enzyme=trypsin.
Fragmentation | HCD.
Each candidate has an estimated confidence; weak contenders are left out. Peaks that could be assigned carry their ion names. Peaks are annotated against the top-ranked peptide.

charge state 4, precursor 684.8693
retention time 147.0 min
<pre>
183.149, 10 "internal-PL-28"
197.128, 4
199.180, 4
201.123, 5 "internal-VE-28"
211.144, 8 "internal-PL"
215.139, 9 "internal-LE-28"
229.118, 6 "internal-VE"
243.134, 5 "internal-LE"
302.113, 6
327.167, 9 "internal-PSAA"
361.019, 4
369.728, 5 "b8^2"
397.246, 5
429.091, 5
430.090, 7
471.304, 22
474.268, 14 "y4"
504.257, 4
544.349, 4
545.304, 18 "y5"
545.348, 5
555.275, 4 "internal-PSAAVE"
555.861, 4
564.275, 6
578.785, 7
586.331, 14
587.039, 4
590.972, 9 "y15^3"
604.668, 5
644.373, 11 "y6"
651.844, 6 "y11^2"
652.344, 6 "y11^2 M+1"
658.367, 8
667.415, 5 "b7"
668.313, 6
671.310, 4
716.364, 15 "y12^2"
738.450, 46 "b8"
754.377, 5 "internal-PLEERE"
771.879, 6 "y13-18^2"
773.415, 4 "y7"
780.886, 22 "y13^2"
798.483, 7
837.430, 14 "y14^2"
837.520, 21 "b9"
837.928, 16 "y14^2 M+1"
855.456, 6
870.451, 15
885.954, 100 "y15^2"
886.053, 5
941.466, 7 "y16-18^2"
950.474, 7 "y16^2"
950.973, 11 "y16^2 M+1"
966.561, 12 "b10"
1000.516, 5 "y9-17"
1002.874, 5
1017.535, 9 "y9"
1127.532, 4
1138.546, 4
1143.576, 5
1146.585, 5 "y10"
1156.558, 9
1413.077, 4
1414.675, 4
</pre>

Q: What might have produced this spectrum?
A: LGLKPSAAVEPLEEREPFEVAGLER - 0.99